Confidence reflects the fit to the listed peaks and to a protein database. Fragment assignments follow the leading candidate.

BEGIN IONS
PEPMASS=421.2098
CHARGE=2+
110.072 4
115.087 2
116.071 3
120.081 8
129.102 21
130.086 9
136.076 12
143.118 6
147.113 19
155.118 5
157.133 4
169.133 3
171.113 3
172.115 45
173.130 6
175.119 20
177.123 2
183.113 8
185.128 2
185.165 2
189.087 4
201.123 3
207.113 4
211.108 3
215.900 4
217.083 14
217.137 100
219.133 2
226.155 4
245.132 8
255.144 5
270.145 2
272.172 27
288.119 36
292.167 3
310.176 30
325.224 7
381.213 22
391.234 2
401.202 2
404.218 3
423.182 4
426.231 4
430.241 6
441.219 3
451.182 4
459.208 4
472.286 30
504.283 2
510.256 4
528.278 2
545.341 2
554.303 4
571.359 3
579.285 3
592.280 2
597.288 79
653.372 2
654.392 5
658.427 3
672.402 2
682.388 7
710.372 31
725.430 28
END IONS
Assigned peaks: 147.113 y1, 310.176 y2, 381.213 y3, 510.256 y4, 597.288 y5, 710.372 y6, 245.132 b2, 129.102 y1-H2O, 130.086 y1-NH3, 292.167 y2-H2O, 217.137 a2, 173.130 int IS-CO, 183.113 int IS-H2O, 189.087 int SE-CO, 201.123 int IS, 217.083 int SE, 288.119 int SEA, 401.202 int ISEA, 451.182 int SEAY, 136.076 immonium Y
Leading candidate: MISEAYK 0.99
Calculated monoisotopic mass: 840.4051 Da | Mass error: -0.1 ppm | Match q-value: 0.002 | Stretches of unproven order: none

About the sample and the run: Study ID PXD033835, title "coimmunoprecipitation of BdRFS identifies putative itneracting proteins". The material is from Brachypodium distachyon. The peptides result from digestion with trypsin. Note that the instrument was Q Exactive HF. Note that fragments of known charge are reported as if singly charged.